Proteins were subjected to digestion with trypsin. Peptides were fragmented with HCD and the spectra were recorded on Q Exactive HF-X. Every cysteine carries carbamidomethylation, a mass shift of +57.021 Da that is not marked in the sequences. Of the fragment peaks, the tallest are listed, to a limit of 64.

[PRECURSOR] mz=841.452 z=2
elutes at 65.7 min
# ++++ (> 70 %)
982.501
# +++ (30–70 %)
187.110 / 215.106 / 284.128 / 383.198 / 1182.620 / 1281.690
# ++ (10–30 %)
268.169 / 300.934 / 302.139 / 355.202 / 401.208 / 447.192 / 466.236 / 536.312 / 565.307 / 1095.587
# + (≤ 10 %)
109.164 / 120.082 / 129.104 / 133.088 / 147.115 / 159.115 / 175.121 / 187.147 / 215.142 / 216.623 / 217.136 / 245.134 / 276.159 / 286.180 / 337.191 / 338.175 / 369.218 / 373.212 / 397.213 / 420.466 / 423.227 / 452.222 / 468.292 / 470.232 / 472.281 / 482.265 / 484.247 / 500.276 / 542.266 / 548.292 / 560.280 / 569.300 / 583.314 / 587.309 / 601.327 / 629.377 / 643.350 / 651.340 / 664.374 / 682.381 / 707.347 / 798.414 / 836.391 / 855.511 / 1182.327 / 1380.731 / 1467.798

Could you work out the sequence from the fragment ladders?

Precursor m/z = 841.452, charge = 2+, neutral mass = 1680.889 Da.

The y series is read from the C-terminus and starts from water plus a proton (19.018):
y1 147.115: +128.097 = K
y2 276.159: +129.044 = E
y3 423.227: +147.068 = F
y4 536.312: +113.085 = L/I
y5 651.340: +115.028 = D
y6 798.414: +147.074 = F
y8 982.501: +184.087 = possibly P + S (order not shown)
y9 1095.587: +113.086 = L/I
y10 1182.620: +87.033 = S
y11 1281.690: +99.070 = V
y13 1467.798: +186.108 = possibly S + V (order not shown)
From: last y ion; to: whole peptide (MH+); difference: 214.10 = possibly D + V (order not shown)

b series (read from the N-terminus; start 1.007, a proton):
b2 215.106: +214.099 = possibly D + V (order not shown)
b3 302.139: +87.033 = S
b4 401.208: +99.069 = V
b5 500.276: +99.068 = V
b6 587.309: +87.033 = S

Sequence with mass gaps: [214.099 Da]SVVSL[184.087 Da]FDLFEK. L = Leu or Ile.

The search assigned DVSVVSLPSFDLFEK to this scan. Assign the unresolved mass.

Gap 214.099 -> DV (214.095)
Gap 184.087 -> PS (184.085)
Total: 1680.861 Da calculated, 1680.889 Da from the precursor.

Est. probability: 0.99
Peak assignments: y8 at 982.501 | b4-H2O at 383.198 | b3-H2O at 284.128 | y10 at 1182.620 | a2 at 187.110 | b2 at 215.106 | y11 at 1281.690 | b3 at 302.139 | b4 at 401.208 | y9 at 1095.587 | y4 at 536.312 | internal VSV-H2O at 268.169 | internal PSFD at 447.192 | y3 at 423.227 | internal VSV at 286.180 | a4 at 373.212 | b6-H2O at 569.300 | b5 at 500.276 | internal PSFDL at 560.280 | imm. F at 120.082 | b5-H2O at 482.265 | y1 at 147.115 | y5 at 651.340 | internal PSFDLF at 707.347 | y1-H2O at 129.104 | y2 at 276.159 | b6 at 587.309 | b7-H2O at 682.381 | y6 at 798.414 | y13 at 1467.798 | a5 at 472.281 | y9++ at 548.292